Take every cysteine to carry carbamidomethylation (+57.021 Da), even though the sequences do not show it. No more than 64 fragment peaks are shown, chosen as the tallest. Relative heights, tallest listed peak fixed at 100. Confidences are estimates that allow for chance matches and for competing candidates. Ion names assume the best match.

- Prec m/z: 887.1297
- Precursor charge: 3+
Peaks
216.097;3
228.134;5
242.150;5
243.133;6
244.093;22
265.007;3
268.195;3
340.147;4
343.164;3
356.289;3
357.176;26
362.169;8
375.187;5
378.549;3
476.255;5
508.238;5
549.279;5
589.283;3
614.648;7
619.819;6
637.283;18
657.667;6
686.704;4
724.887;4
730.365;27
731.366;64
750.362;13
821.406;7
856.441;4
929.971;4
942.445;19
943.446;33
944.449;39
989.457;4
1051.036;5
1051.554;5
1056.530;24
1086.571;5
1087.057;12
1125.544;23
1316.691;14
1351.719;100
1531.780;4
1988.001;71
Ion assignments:
y3: 375.187
b10: 1125.544
b11^2: 619.819
b12: 1351.719
b13^2: 724.887
b17^2: 929.971
b18: 1988.001
b19^2: 1051.036
b20^2: 1086.571
y2-H2O: 243.133
y3-H2O: 357.176
b16-H2O^2: 856.441
int NT: 216.097
int LN: 228.134
int NE: 244.093
int PPPSE: 508.238
int PPPSEE: 637.283
Sequence: SGNTFRPEVHLLPPPSEELALNEL, probability 90%
Modifications: none; Elemental formula: C119H187N31O38; Explained intensity: 49%; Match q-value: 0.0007; Neutral mass: 2658.367 Da; Specificity: one end was not made by the enzyme; Residues the ladder does not order: S1-H10, P14-E17, N22-L24

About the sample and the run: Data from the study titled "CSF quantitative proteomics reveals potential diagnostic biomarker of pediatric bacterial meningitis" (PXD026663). Organism of origin: Homo sapiens. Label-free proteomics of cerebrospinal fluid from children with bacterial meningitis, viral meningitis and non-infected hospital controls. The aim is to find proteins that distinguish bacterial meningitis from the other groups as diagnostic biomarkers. Sample details: material: cerebrospinal fluid. Protease for the digest: trypsin. Measurements were performed with Q Exactive as the instrument. Note that fragments of known charge are reported as if singly charged.